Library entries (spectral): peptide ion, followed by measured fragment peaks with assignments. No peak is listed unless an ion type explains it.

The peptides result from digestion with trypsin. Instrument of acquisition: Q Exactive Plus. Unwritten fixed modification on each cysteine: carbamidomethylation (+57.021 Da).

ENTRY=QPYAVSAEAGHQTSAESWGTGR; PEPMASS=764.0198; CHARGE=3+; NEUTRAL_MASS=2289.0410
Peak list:
195.087   4 [internal GH]
207.113   8 [internal YA-CO]
208.108   25 [b2-H2O]
209.092   11 [b2-NH3]
232.140   4 [y2]
235.107   14 [internal YA]
266.125   7 [internal HQ]
372.154   43 [b3-NH3]
390.209   16 [y4]
443.192   58 [b4-NH3]
542.261   10 [b5-NH3]
547.255   12 [b11-H2O++]
576.287   9 [y5]
581.265   6 [y11-H2O++]
611.285   20 [b12-H2O++]
629.295   4 [b6-NH3]
658.801   21 [y12++]
661.807   7 [b13-H2O++]
663.320   27 [y6]
687.313   10 [y13++]
722.832   18 [y14++]
758.016   78 [precursor-H2O+++]
778.346   8 [y15-H2O++]
787.349   11 [y15++]
792.359   16 [y7]
822.871   17 [y16++]
828.383   8 [b8-H2O]
848.878   5 [b17-H2O++]
857.385   14 [y17-H2O++]
857.879   17 [b17++]
863.394   15 [y8]
866.386   100 [y17++]
899.424   4 [b9-H2O]
906.913   7 [y18-H2O++]
915.920   36 [y18++]
950.432   31 [y9]
951.435   32 [y19++]
956.444   25 [b10-H2O]
1032.972   16 [y20++]
1033.470   24 [y10-H2O]
1051.479   57 [y10]
1058.458   5 [b21++]
1093.505   9 [b11-H2O]
1161.525   5 [y11-H2O]
1162.516   7 [y11-NH3]
1179.538   35 [y11]
1316.588   7 [y12]
1373.615   7 [y13]
//
Match probability: 0.99

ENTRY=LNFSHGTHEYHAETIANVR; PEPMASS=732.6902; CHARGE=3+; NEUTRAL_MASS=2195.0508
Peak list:
175.119   13 [y1]
209.102   4 [internal HA]
211.107   12 [b2-NH3]
228.134   58 [b2]
262.118   4 [internal NF]
273.133   7 [internal YH-CO]
301.129   9 [internal YH]
375.202   10 [b3]
425.176   4 [internal GTHE]
459.267   19 [y4]
462.233   4 [b4]
505.773   31 [y9++]
512.233   12 [b9++]
571.294   4 [a5]
572.357   13 [y5]
587.303   21 [y10++]
593.762   6 [b10++]
599.290   7 [b5]
607.959   7 [y16+++]
656.979   25 [y17+++]
662.296   32 [b11++]
673.397   46 [y6]
694.999   21 [y18+++]
697.810   11 [b12++]
698.317   17 [b12++ isotope]
720.356   7 [y12++]
720.854   10 [y12++ isotope]
726.686   18 [precursor-H2O+++]
727.019   30 [precursor-NH3+++]
762.345   10 [b13++]
770.880   10 [y13++]
790.378   8 [y14-H2O++]
790.879   10 [y14-NH3++]
799.388   54 [y14++]
802.440   62 [y7]
812.862   4 [b14++]
858.917   6 [y15-H2O++]
867.917   43 [y15++]
873.477   100 [y8]
894.420   7 [b8]
902.429   9 [y16-H2O++]
911.436   43 [y16++]
975.958   7 [y17-H2O++]
984.966   28 [y17++]
1010.539   23 [y9]
1023.463   25 [b9]
1041.999   6 [y18++]
1042.495   8 [y18++ isotope]
1173.590   16 [y10]
1186.524   24 [b10]
1302.649   10 [y11]
//
Match probability: 0.99

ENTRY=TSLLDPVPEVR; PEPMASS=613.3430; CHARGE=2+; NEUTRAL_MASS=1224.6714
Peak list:
86.097   65 [imm. L/I]
102.055   2 [imm. E]
161.092   3 [a2]
169.134   3 [internal PV-CO]
173.128   3 [internal SL-CO]
175.119   6 [y1]
183.112   2 [internal SL-H2O]
189.087   10 [b2]
197.129   2 [internal PV]
199.180   6 [internal LL-CO]
201.123   5 [internal SL]
227.176   5 [internal LL]
274.186   8 [y2]
284.160   36 [b3-H2O]
302.170   14 [b3]
314.208   2 [internal SLL]
342.202   14 [internal LLD]
348.704   2 [y6++]
415.251   6 [b4]
483.249   2 [y4-NH3]
500.283   13 [y4]
530.276   2 [b5]
696.402   100 [y6]
811.428   26 [y7]
924.509   18 [y8]
1037.588   2 [y9]
//
Match probability: 0.99

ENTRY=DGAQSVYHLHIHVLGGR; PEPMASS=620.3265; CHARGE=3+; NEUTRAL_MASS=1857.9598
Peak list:
136.075   24 [imm. Y]
145.060   18 [a2]
173.056   67 [b2]
175.119   12 [y1]
200.103   12 [internal AQ]
216.098   16 [a3]
223.154   8 [internal HL-CO]
226.082   12 [b3-H2O]
244.092   40 [b3]
251.150   17 [internal HL]
289.163   15 [y3]
301.129   15 [internal YH]
319.690   27 [y6++]
327.203   8 [internal VLGG]
372.151   8 [b4]
376.231   9 [y7++]
402.245   32 [y4]
441.171   7 [b5-H2O]
444.760   9 [y8++]
459.182   5 [b5]
487.230   9 [internal SVYH]
501.311   40 [y5]
569.832   36 [y10++]
581.985   13 [y16+++]
614.322   12 [precursor-H2O+++]
638.372   55 [y6]
651.363   62 [y11++]
700.898   29 [y12++]
735.409   8 [y13-H2O++]
744.415   100 [y13++]
751.455   22 [y7]
799.430   8 [y14-H2O++]
799.934   37 [y14-NH3++]
808.442   13 [y14++]
808.947   18 [y14++ isotope]
888.516   53 [y8]
1001.598   27 [y9]
//
Match probability: 0.99